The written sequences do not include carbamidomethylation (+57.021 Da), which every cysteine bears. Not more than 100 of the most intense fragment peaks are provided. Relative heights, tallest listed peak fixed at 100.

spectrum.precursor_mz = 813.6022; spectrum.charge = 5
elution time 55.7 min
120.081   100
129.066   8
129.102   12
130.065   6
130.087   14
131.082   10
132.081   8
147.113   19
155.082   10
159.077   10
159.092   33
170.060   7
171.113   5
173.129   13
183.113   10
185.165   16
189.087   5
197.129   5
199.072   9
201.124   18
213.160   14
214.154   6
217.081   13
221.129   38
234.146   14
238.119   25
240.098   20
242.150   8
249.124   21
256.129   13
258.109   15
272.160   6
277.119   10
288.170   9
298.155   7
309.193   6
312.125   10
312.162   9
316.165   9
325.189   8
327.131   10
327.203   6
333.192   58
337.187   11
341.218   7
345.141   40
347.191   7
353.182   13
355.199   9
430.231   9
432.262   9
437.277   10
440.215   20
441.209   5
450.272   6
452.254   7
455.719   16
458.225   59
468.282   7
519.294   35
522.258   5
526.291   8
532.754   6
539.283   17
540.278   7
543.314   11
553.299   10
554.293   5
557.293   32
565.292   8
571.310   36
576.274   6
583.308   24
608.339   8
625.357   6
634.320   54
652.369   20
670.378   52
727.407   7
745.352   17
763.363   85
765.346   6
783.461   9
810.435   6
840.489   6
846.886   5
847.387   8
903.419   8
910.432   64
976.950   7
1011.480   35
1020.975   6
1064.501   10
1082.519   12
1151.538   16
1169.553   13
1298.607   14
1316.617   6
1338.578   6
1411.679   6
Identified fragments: {"y1 +K": 147.113, "y2 +W": 333.192, "y3 +V": 432.262, "y4 +S": 519.294, "y5 +D": 634.320, "y6 +E": 763.363, "y7 +F": 910.432, "y7++": 455.719, "y8 +T": 1011.480, "y9 +A": 1082.519, "y10 +S": 1169.553, "y11 +F": 1316.617, "y1-H2O": 129.102, "y1-NH3": 130.087, "y2-NH3": 316.165, "y6-H2O": 745.352, "y9-H2O": 1064.501, "y9-H2O++": 532.754, "y10-H2O": 1151.538, "y10-H2O++": 576.274, "y11-H2O": 1298.607, "y12-H2O": 1411.679, "imm. F": 120.081, "imm. W": 159.092}
Best hit: (carb)-QGHQDQSIRIQRMLPRNCQMLLFSATFEDSVWK isolated at M+1 (unlikely, 35%); alternatively (carb)-QGHQDQSIRIQRMLPRN(deam)CQMLLFSATFEDSVWK (unlikely, 15%); alternatively (carb)-QGHQDQ(deam)SIRIQRMLPRNCQMLLFSATFEDSVWK (unlikely, 10%); alternatively (carb)-QGHQ(deam)DQSIRIQRMLPRNCQMLLFSATFEDSVWK (unlikely, 10%); alternatively anything else (unlikely, 30%)
Precursor neutral mass: 4062.975 Da (M+1 peak)

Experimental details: The sample comes from Homo sapiens. Note that fragmentation was by HCD.